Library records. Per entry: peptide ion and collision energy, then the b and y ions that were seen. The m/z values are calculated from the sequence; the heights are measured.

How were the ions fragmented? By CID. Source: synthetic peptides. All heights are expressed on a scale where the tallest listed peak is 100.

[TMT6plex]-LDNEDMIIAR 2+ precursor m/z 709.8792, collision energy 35
246.1561	1	y2
343.2543	9	b1
359.2401	3	y3
458.2812	45	b2
472.3242	2	y4
572.3242	5	b3
603.3647	100	y5
718.3916	10	y6
816.3937	91	b5
847.4342	5	y7
947.4341	22	b6
961.4772	45	y8
1060.5182	24	b7
1076.5040	18	y9
1173.6023	12	b8
1244.6394	15	b9

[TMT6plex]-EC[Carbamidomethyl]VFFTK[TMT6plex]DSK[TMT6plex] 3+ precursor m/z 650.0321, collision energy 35
359.2128	17	b1
376.2757	8	y1
463.3078	96	y2
468.2999	9	y4^2
519.2435	35	b2
578.3347	17	y3
592.3580	13	y6^2
618.3119	18	b3
665.8922	19	y7^2
685.8808	20	b7^2
715.4264	17	y8^2
743.3942	100	b8^2
765.3802	17	b4
786.9103	9	b9^2
795.4417	67	y9^2
912.4487	12	b5
935.5926	4	y4
1013.4964	4	b6
1036.6403	5	y5
1183.7087	3	y6
1330.7771	9	y7
1485.7812	1	b8

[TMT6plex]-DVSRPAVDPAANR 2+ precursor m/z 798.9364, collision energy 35
345.1971	1	b1
528.2889	100	y5
535.2956	3	b8^2
626.8415	13	y12^2
643.3158	1	y6
687.3987	3	b4
711.8806	2	b12^2
784.4515	2	b5
910.4741	4	y9
954.5570	1	b7
1069.5840	100	b8
1422.7539	1	b12

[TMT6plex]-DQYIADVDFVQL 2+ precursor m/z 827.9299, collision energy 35
260.1605	16	y2
345.1971	2	b1
359.2289	7	y3
473.2557	4	b2
506.2973	5	y4
621.3243	18	y5
636.3190	12	b3
720.3926	7	y6
749.4031	46	b4
820.4402	7	b5
835.4196	2	y7
906.4567	14	y8
935.4672	27	b6
1019.5408	4	y9
1034.5356	71	b7
1149.5625	50	b8
1296.6310	32	b9
1395.6993	100	b10

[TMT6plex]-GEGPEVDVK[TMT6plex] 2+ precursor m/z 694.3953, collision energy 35
287.1917	6	b1
376.2757	15	y1
416.2343	24	b2
473.2557	9	b3
475.3441	100	y2
570.3085	2	b4
590.3711	12	y3
689.4395	3	y4
699.3511	3	b5
798.4195	6	b6
818.4821	2	y5
913.4465	48	b7
915.5349	43	y6
972.5563	12	y7
1012.5148	3	b8

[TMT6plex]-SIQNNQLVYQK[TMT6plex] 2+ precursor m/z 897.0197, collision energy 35
317.2022	13	b1
376.2757	29	y1
430.2863	17	b2
504.3343	27	y2
558.3448	22	b3
667.3976	100	y3
672.3878	18	b4
766.4661	38	y4
786.4307	19	b5
879.5501	47	y5
914.4893	28	b6
1007.6087	14	y6
1027.5734	46	b7
1121.6516	18	y7
1126.6418	70	b8
1235.6946	23	y8
1289.7051	22	b9
1363.7532	21	y9
1417.7637	17	b10
1476.8372	8	y10

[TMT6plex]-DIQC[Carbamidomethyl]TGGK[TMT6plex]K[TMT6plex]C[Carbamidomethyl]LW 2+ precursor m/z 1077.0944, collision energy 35
345.1971	13	b1
458.2812	8	b2
586.3398	13	b3
625.3782	2	y6^2
653.8889	3	y7^2
659.8631	2	b8^2
704.4128	4	y8^2
746.3704	14	b4
784.4281	11	y9^2
835.4698	12	y4
838.4921	20	b9^2
847.4181	10	b5
848.4574	11	y10^2
904.9994	100	y11^2
918.5074	22	b10^2
961.4611	33	b7
975.0494	69	b11^2
1192.7277	4	y5
1249.7491	8	y6
1306.7706	21	y7
1318.7190	10	b8
1407.8182	14	y8
1567.8489	13	y9
1675.9768	1	b9
1695.9075	8	y10
1808.9916	8	y11

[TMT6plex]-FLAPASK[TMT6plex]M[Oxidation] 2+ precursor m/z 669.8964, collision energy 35
377.2386	26	b1
389.7202	2	y5^2
490.3227	43	b2
523.3112	2	y2
561.3598	100	b3
587.3734	43	b7^2
610.3431	6	y3
658.4125	2	b4
681.3802	1	y4
729.4497	5	b5
778.4330	77	y5
816.4817	2	b6
849.4702	28	y6
962.5542	17	y7

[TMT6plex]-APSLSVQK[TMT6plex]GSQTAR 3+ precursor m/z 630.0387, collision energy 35
301.2073	13	b1
485.2921	3	b3
488.7905	3	y7^2
552.8198	4	y8^2
562.2944	1	y5
598.3762	4	b4
602.3540	5	y9^2
619.3158	5	y6
635.4002	3	b8^2
645.8700	4	y10^2
663.9109	4	b9^2
685.4082	5	b5
702.4120	4	y11^2
707.4269	5	b10^2
745.9280	3	y12^2
771.4562	9	b11^2
784.4766	3	b6
794.4544	100	y13^2
821.9800	12	b12^2
857.4986	16	b13^2
912.5352	2	b7
976.5737	2	y7
1104.6323	1	y8

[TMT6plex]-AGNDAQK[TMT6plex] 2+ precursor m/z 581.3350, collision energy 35
301.2073	10	b1
358.2288	5	b2
376.2757	29	y1
431.2350	1	y6^2
472.2717	22	b3
504.3343	12	y2
575.3714	100	y3
587.2986	50	b4
658.3358	6	b5
690.3984	10	y4
786.3943	15	b6
804.4413	13	y5
861.4628	19	y6

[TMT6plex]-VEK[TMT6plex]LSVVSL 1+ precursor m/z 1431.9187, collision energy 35
458.2812	2	b2
815.5391	22	b3
928.6232	28	b4
974.6448	9	y7
1015.6552	29	b5
1103.6874	10	y8
1114.7236	66	b6
1213.7920	100	b7
1300.8241	31	b8